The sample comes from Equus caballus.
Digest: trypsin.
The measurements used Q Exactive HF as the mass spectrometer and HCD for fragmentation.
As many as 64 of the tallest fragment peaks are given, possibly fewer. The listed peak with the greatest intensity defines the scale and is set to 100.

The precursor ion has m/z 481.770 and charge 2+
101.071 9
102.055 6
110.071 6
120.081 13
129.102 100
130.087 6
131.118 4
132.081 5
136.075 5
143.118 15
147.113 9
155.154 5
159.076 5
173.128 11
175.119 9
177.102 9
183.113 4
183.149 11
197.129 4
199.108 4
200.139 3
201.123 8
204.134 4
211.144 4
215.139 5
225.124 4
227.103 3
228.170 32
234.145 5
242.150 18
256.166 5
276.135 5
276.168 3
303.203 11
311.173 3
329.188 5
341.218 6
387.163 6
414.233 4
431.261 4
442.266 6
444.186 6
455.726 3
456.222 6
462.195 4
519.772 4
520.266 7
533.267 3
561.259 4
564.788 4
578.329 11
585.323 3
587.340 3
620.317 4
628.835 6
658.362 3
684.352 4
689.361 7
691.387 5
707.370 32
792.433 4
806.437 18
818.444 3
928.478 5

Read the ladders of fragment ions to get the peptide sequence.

Precursor neutral mass is 961.525 Da (m/z 481.770, charge state 2+).

y-ion series, C-terminus onward, starting at 19.018 (water plus a proton):
y1 147.113: +128.095 = K
y? 303.203: +156.090 = tentatively R, or G + V, order unknown
y? 431.261: +128.058 = Q
y? 578.329: +147.068 = F
y? 707.370: +129.041 = E
y? 806.437: +99.067 = V
Whole peptide (MH+) minus the last y ion: 156.10 = V with the terminal +57.02

Combined: (cam)-VVEFQ[156.090 Da]K. These steps give only the mass of each gap.

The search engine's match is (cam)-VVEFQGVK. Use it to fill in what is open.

156.090: GV, 156.090 by calculation
The whole peptide comes to 961.523 Da, against 961.525 measured.

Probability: 85%
Peak annotations: 101.07 (imm Q), 102.06 (imm E), 120.08 (imm F), 129.10 (a1+), 130.09 (y1-NH3+), 147.11 (y1+), 228.17 (a2+), 256.17 (b2+), 276.14 (internal FQ), 303.20 (y3+), 414.23 (y4-NH3+), 431.26 (y4+), 462.20 (internal EFQG), 578.33 (y5+), 689.36 (y6-H2O+), 707.37 (y6+), 806.44 (y7+)